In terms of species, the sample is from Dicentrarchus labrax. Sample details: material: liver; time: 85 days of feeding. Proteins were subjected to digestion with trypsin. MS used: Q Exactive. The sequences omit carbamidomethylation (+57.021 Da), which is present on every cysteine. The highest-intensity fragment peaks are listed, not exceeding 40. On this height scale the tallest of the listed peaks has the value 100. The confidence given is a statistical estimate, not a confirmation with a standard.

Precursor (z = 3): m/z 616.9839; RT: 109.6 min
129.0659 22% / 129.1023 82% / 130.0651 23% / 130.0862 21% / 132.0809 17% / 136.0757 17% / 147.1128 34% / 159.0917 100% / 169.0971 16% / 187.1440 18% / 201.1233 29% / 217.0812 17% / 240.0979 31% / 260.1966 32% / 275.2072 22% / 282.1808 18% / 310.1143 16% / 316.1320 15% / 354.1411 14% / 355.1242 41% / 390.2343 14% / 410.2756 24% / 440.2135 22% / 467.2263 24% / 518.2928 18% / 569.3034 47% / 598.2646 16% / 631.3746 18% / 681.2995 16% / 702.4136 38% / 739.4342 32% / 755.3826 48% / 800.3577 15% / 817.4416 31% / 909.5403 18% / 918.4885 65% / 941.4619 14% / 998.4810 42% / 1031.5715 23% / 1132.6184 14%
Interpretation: QQDIMTTLTDAIQDKK (0.99)
PTMs: none
Formula: C77H133N21O29S
Cleavages seen: 10 of 15
Protein: GCN1 activator of EIF2AK4 (gcn1, A0A8C4H883)
Position in protein: 1413-1428
Neutral mass: 1847.930 Da
Peak annotations: {"y1": 147.1128, "y2": 275.2072, "y3": 390.2343, "y4": 518.2928, "y5": 631.3746, "y6": 702.4136, "y7": 817.4416, "y8": 918.4885, "y9": 1031.5715, "y10": 1132.6184, "y1-H2O": 129.1023, "y1-NH3": 130.0862, "b2-NH3": 240.0979, "b3-H2O": 354.1411, "b3-NH3": 355.1242, "b4-H2O": 467.2263, "b5-H2O": 598.2646, "b7-H2O": 800.3577}